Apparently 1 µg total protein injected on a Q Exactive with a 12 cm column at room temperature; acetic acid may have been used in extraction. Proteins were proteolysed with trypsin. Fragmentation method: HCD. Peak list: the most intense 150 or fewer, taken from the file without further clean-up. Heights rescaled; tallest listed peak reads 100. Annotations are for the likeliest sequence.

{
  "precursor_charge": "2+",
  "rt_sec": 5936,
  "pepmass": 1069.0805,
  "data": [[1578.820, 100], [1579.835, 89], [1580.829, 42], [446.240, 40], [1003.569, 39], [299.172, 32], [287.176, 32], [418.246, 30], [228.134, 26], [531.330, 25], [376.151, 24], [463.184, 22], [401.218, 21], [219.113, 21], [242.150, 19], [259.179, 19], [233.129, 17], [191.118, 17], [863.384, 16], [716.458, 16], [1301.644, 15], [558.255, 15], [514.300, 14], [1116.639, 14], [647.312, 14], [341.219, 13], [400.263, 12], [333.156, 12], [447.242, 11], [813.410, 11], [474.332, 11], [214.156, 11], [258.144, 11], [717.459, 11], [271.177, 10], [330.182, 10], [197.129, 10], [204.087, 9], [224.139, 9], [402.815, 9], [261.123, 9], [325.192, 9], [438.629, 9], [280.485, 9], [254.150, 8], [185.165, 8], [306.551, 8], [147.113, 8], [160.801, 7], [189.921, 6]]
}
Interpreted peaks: 147.113: y1, 474.332: y4, 716.458: y6, 1003.569: y9, 1116.639: y10, 1578.820: y14, 219.113: b2, 446.240: b5, 191.118: a2, 418.246: a5, 228.134: internal-IGG, 341.219: internal-IGGL, 376.151: internal-PYD, 463.184: internal-PYDS, 447.242: b5 isotope, 717.459: y6 isotope, 1579.835: y14 isotope, 1580.829: y14 2nd isotope
ID: AFIGGLPYDSIATDIETILK
Certainty: fairly high, 90%
PTMs: none; Monoisotopic mass: 2136.1354 Da; Precursor mass error: +5.1 ppm; Matched intensity: 56%; Cleavages seen: 8 of 19; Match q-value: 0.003; Neutral mass: 2136.146 Da; Order not shown by the fragments: A1-F2, I3-G5, P7-S10, A12-D14, I15-E16, T17-L19